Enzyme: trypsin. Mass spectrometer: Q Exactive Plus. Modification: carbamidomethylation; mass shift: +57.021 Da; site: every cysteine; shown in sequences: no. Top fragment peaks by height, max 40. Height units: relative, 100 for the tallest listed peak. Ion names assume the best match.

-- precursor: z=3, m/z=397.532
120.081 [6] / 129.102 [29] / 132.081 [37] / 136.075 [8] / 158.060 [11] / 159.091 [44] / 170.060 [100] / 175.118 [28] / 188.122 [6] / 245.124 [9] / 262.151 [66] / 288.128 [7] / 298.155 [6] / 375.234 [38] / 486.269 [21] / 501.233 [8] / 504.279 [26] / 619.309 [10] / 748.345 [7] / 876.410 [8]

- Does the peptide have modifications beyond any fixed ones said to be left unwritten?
  No.

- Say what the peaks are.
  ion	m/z
y1	175.118
y2	262.151
y3	375.234
y3^2	188.122
y4	504.279
y5	619.309
y6	748.345
y7	876.410
y2-NH3	245.124
y4-H2O	486.269
b2-NH3	298.155
internal-KQED	501.233
immonium W	159.091

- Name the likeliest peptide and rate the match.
  WKQEDELSR, 99%

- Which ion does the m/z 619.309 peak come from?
  Peak at m/z 619.309, assigned y5: the last 5 residues (DELSR), charge 1+.

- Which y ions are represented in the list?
  y1, y2, y3, y4, y5, y6 and y7.

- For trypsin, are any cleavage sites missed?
  1, after K2.